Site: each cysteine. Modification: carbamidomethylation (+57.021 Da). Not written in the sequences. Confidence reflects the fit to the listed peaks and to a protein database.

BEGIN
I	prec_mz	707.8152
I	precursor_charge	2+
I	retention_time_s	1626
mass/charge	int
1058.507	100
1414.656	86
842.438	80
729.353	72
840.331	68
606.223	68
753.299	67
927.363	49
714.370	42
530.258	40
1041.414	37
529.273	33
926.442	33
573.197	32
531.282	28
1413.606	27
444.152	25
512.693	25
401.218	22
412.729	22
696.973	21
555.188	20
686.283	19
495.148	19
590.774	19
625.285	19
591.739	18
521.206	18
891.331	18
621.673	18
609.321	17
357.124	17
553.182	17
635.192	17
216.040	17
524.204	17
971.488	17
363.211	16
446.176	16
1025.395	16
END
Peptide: Y(+79.97)LSELAEQPER 99%
Calculated monoisotopic mass: 1413.6177 Da
Matched intensity: 35%
Cleavages seen: 6 of 10
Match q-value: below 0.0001
Observed mass: 1413.616 Da
Residues whose order the peaks leave open: Y1-L2, A6-E7, P9-R11
Identified fragments: 216.040 -> a1 | 357.124 -> b2 | 401.218 -> y3 | 444.152 -> b3 | 529.273 -> y4 | 555.188 -> b4-18 | 573.197 -> b4 | 686.283 -> b5 | 729.353 -> y6 | 842.438 -> y7 | 971.488 -> y8 | 1058.507 -> y9

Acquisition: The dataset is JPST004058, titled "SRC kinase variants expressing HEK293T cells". This one is from Homo sapiens. Conditions of this sample: strain: HEK293T; material: cell lysate; extract: TiO2 phosphopeptide enrichment. Proteins were digested with trypsin.